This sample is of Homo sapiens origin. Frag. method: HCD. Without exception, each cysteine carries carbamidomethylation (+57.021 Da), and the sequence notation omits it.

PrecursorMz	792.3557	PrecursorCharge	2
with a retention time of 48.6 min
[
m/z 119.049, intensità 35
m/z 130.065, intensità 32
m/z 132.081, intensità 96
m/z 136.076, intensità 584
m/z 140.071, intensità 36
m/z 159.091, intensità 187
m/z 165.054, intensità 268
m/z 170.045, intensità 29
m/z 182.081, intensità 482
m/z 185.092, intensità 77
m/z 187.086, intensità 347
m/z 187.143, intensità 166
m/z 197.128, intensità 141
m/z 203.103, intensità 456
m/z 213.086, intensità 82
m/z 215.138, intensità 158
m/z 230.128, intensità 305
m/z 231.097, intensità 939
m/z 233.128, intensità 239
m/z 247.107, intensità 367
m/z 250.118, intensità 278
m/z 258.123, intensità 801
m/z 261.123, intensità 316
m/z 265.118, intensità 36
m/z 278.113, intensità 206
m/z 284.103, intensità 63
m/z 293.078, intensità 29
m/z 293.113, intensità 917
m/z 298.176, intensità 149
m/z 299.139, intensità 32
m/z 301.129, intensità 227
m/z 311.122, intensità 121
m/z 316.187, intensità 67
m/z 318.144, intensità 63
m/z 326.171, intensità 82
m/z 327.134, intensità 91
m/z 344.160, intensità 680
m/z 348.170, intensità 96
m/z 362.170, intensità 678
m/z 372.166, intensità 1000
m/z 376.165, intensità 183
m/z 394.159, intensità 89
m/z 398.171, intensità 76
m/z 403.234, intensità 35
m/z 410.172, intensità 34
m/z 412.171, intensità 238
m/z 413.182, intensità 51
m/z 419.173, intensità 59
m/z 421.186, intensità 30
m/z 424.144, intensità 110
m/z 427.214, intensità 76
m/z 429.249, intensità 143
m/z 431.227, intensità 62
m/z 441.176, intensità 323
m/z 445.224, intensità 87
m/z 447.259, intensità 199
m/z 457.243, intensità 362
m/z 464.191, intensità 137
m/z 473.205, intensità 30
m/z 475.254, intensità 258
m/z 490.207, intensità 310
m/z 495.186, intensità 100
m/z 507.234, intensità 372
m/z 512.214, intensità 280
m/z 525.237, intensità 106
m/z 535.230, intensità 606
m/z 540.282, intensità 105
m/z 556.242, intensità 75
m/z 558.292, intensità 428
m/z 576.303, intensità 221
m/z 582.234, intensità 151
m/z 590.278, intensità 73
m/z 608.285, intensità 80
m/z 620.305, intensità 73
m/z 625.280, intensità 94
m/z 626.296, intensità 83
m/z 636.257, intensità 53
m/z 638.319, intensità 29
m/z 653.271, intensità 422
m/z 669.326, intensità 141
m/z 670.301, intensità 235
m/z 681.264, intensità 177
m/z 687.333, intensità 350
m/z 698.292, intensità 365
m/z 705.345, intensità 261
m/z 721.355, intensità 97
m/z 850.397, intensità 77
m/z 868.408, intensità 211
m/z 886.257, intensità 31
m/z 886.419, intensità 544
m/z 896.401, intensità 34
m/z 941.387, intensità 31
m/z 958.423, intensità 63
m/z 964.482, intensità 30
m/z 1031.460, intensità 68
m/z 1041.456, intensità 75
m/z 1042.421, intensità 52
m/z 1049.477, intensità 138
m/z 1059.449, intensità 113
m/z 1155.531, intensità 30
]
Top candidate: AWNYYPYTITEY (secure)
Modifications: none | Matched intensity: 52% | Bonds covered: 9 of 11 | From protein: Cytoplasmic phosphatidylinositol transfer protein 1 (PITPNC1, Q9UKF7) | Species: Homo sapiens | Neutral mass: 1582.697 Da | Stretches of unproven order: A1-W2, P6-Y7
Peaks accounted for: 372.166 b(3), 293.113 y(2)-H2O, 258.123 b(2), 344.160 int(PYT-H2O), 362.170 int(PYT), 535.230 b(4), 136.076 imm(Y), 886.419 y(7), 182.081 y(1), 507.234 a(4), 698.292 b(5), 441.176 int(NYY), 230.128 a(2), 705.345 int(PYTITE), 475.254 int(PYTI), 412.171 y(3), 670.301 a(5), 576.303 int(PYTIT), 868.408 y(7)-H2O, 159.091 imm(W), 681.264 b(5)-NH3, 298.176 int(TIT-H2O), 1049.477 y(8), 464.191 int(WNY), 311.122 y(2), 1059.449 b(8), 525.237 int(YPYT), 394.159 y(3)-H2O, 626.296 y(5), 1031.460 a(8), 316.187 int(TIT), 1042.421 b(8)-NH3, 941.387 b(7)-NH3